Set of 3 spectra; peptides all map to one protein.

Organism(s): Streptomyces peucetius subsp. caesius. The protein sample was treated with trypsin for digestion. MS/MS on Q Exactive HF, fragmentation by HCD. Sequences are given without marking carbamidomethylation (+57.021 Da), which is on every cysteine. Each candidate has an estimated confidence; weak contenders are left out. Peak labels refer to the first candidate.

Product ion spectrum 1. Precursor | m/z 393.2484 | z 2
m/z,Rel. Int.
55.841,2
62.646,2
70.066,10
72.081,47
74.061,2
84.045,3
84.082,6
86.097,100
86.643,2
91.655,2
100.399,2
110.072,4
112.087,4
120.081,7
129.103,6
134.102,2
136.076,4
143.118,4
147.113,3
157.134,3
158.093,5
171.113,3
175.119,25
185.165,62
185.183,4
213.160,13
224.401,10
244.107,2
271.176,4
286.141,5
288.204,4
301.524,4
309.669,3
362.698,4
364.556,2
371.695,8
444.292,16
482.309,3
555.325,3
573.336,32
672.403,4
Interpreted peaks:
- 175.12: y1
- 288.20: y2
- 444.29: y4
- 573.34: y5
- 672.40: y6
- 213.16: b2
- 158.09: y1-NH3
- 271.18: y2-NH3
- 555.33: y5-H2O
- 185.17: a2
- 286.14: internal VEG
- 72.08: immonium V
- 84.05: immonium E-H2O
- 86.10: immonium L/I
- 112.09: immonium R-NH3
Shortlist:
1. LVEGVLR [98%]

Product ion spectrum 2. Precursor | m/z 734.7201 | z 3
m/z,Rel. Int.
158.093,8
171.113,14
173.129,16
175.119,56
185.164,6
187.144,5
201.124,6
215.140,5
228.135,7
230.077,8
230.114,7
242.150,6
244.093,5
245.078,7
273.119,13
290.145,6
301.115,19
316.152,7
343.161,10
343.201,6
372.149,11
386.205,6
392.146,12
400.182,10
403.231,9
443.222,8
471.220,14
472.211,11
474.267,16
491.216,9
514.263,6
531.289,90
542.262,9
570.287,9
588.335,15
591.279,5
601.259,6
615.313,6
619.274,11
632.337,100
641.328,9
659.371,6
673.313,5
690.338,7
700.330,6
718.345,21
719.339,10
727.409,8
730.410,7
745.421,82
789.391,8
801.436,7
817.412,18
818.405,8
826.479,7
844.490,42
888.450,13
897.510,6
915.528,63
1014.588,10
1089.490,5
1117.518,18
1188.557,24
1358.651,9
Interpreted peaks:
- 175.12: y1
- 290.15: y2
- 403.23: y3
- 474.27: y4
- 531.29: y5
- 632.34: y6
- 745.42: y7
- 844.49: y8
- 915.53: y9
- 1014.59: y10
- 228.14: b3
- 343.16: b4
- 472.21: b5
- 619.27: b6
- 718.35: b7
- 817.41: b8
- 888.45: b9
- 1117.52: b12
- 1188.56: b13
- 1358.65: b15
- 158.09: y1-NH3
- 273.12: y2-NH3
- 386.21: y3-NH3
- 514.26: y5-NH3
- 615.31: y6-NH3
- 727.41: y7-H2O
- 826.48: y8-H2O
- 897.51: y9-H2O
- 601.26: b6-H2O
- 700.33: b7-H2O
- 591.28: a6
- 171.11: internal VA
- 187.14: internal LT-CO
- 215.14: internal LT
- 230.08: internal GGD
- 230.11: internal TGA
- 242.15: internal AVA
- 244.09: internal GDA
- 245.08: internal DE
- 301.12: internal AGGD
- 343.20: internal LTGA
- 392.15: internal DEF
- 491.22: internal VDEF
Shortlist:
1. AGVDEFVVAGGDAVAVLTGALDR [99%]

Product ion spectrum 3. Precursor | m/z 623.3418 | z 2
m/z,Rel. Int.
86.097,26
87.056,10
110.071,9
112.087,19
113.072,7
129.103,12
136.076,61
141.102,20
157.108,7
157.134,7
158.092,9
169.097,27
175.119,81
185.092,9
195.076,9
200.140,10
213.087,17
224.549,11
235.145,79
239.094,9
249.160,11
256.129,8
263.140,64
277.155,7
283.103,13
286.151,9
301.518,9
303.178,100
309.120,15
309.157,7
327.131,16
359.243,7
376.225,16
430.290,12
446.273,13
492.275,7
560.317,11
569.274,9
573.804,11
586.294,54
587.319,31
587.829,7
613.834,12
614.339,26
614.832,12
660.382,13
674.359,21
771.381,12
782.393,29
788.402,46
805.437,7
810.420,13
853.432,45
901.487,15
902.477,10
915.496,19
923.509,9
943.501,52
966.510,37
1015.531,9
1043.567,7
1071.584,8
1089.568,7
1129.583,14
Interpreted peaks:
- 175.12: y1
- 303.18: y2
- 586.29: y5
- 492.28: y9^2+
- 573.80: y10^2+
- 263.14: b2
- 376.23: b3
- 660.38: b6
- 943.50: b9
- 157.11: y1-H2O
- 158.09: y1-NH3
- 286.15: y2-NH3
- 569.27: y5-NH3
- 782.39: y7-NH3
- 853.43: y8-NH3
- 966.51: y9-NH3
- 1129.58: y10-NH3
- 235.15: a2
- 614.34: precursor-H2O^2+
- 614.83: precursor-NH3^2+
- 249.16: internal YL-CO
- 277.16: internal YL
- 86.10: immonium L/I
- 112.09: immonium R-NH3
- 136.08: immonium Y
Shortlist:
1. VYLAGRPGEQR [99%]
Likely interfering peptide: ETNLNNNSALR (2+, m/z 623.31): y3 359.24, y4 446.27, y5 560.32, y6 674.36, y7 788.40, y8 901.49, y9 1015.53

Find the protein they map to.
methylmalonyl-CoA mutase (OGH68_01715, A0ABY6I028).

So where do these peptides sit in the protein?
LVEGVLR (26-32), VYLAGRPGEQR (587-597), AGVDEFVVAGGDAVAVLTGALDR (603-625).

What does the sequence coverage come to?
covered=41; length=629 residues; coverage=7%